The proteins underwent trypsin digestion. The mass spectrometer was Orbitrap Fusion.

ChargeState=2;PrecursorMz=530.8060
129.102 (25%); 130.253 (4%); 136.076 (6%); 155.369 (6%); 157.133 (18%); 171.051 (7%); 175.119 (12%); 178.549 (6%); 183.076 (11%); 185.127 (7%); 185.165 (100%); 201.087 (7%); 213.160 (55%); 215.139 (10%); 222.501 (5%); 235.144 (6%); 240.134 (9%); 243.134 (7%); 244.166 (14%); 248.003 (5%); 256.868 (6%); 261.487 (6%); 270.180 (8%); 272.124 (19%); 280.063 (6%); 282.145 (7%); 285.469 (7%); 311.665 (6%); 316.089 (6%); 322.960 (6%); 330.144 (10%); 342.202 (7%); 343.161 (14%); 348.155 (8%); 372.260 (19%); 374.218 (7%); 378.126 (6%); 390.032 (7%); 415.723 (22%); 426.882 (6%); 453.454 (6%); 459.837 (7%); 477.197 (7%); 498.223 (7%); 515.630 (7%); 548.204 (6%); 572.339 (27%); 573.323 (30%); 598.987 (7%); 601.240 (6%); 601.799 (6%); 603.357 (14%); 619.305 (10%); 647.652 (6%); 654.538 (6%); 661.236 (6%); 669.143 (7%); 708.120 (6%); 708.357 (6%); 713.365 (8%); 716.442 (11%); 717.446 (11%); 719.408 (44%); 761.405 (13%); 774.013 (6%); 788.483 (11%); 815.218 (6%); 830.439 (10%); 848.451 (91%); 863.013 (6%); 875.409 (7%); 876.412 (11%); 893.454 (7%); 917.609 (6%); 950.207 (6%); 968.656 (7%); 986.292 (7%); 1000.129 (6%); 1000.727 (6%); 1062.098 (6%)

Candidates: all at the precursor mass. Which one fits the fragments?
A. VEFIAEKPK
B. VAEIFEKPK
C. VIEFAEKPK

VIEFAEKPK, listed as C. Count the b and y ions that match: 3 for A, 2 for B and 7 for C.

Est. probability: 0.99
Annotated peaks:
mz,ion
244.166,y2
372.260,y3
572.339,y5
719.408,y6
848.451,y7
213.160,b2
342.202,b3
129.102,y1-18
830.439,y7-18
415.723,y7-18^2
185.165,a2
183.076,AE-18 internal
201.087,AE internal
215.139,IE-28 internal
243.134,IE internal
330.144,EFA-18 internal
348.155,EFA internal
477.197,EFAE internal